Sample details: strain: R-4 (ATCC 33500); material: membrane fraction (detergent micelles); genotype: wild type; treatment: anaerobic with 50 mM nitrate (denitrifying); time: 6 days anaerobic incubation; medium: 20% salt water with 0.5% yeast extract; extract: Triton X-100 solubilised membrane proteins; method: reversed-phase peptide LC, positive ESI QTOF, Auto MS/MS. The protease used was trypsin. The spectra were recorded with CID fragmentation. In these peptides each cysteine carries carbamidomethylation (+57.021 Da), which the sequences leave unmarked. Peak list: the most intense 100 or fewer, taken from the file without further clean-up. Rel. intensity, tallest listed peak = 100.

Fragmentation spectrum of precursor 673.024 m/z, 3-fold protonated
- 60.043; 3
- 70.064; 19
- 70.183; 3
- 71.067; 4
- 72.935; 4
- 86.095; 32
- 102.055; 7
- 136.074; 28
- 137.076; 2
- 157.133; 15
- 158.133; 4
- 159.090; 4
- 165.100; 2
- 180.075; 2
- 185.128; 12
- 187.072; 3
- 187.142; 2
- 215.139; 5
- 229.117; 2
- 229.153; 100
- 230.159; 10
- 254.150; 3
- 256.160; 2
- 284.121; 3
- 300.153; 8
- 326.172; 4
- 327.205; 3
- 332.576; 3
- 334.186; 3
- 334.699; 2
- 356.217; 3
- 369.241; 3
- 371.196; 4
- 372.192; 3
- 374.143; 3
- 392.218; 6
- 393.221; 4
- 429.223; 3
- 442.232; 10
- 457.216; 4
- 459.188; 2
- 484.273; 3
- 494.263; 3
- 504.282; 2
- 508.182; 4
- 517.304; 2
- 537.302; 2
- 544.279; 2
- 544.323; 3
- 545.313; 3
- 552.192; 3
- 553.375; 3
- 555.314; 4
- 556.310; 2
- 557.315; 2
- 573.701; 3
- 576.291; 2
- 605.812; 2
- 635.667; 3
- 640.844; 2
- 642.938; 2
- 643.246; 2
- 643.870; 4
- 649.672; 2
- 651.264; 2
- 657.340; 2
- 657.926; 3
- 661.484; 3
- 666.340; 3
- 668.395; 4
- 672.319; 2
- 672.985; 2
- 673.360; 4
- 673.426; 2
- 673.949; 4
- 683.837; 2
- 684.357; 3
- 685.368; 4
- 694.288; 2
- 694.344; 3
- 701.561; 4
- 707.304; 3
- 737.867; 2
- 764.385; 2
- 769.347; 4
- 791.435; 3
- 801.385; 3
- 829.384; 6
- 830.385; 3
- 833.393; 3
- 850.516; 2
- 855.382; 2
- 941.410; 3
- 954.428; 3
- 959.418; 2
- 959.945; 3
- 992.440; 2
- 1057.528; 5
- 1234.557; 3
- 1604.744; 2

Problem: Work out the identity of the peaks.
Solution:
* 229.15 = y2 +PL
* 392.22 = y3 +Y
* 685.37 = y6 +GHV
* 1057.53 = y10
* 185.13 = b2 +AL
* 300.15 = b3 +D
* 371.20 = b4 +A
* 442.23 = b5 +A
* 555.31 = b6 +L
* 668.40 = b7 +L
* 537.30 = b6-H2O
* 157.13 = a2
* 187.07 = internal DA
* 229.12 = internal LD
* 356.22 = internal LLE
* 457.22 = internal GHVY
* 60.04 = imm S
* 70.06 = imm P
* 86.10 = imm L/I
* 102.06 = imm E
* 136.07 = imm Y
* 71.07 = imm P iso1
* 137.08 = imm Y iso1
* 230.16 = y2 iso1

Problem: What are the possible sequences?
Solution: ALDAALLEYGDSLGHVYPL, 0.90

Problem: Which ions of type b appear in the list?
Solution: b2, b3, b4, b5, b6 and b7.

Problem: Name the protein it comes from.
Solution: A-type ATP synthase subunit C (atpC, I3R1C9), residues 288 to 306.

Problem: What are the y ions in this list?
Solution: y2, y3, y6 and y10.